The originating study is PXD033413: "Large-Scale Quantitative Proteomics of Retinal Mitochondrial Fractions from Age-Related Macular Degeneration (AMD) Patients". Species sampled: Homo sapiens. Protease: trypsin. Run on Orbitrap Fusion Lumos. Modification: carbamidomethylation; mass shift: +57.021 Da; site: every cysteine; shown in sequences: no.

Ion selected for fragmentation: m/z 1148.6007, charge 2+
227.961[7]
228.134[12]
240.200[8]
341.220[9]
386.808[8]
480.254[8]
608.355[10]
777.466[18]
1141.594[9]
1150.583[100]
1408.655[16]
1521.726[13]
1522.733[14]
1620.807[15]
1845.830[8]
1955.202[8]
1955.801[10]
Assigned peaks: NL internal at 228.134; y10 at 1150.583; b13 at 1408.655; b14 at 1522.733
Likeliest peptide: VLTSFGDAIKNM[Oxidation]DNLKPAFAK 60%
Neutral mass: 2295.187 Da